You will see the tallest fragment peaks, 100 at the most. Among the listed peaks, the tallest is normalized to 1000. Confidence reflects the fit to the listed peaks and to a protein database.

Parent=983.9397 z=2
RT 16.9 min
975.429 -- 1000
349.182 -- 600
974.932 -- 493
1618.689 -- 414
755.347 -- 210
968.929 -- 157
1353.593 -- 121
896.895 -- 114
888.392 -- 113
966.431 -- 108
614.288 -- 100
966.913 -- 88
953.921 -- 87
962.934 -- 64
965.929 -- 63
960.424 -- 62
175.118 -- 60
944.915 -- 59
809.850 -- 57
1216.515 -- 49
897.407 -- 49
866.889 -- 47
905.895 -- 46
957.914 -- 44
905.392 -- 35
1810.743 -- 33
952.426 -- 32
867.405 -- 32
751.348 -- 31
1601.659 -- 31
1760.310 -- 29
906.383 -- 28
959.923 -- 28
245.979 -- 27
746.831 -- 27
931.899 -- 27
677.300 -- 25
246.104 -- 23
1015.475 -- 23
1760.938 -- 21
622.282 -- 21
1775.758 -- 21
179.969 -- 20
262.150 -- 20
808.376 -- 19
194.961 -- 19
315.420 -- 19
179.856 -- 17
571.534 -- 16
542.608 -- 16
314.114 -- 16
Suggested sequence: SSPGERHGSGHQQSADSSR (very high, 99%)
PTMs: none
Cleavages seen: 9 of 18
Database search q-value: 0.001
Protein: Filaggrin (FLG, P20930)
Order taken from the database: S1-E5, S9-G10, H11-Q13, S14-D16
Peak identities: y1 175.118, y2 262.150, y3 349.182, b6 614.288, y6 622.282, y13(2+) 677.300, y14-17(2+) 746.831, b7 751.348, y14(2+) 755.347, b8 808.376, b16(2+) 809.850, y17-17(2+) 888.392, b18(2+) 896.895, y18-17(2+) 931.899, b10 952.426, precursor-18(2+) 974.932, precursor-17(2+) 975.429, y9 1015.475, y12 1216.515, y13 1353.593, b16-17 1601.659, b16 1618.689, b18-17 1775.758

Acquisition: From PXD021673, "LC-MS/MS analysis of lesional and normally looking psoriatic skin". The sample was taken from Homo sapiens. The sample: material: healthy skin; clinical group: healthy volunteer. The peptides come from proteins digested with trypsin. Spectra from Q Exactive, fragmentation method HCD.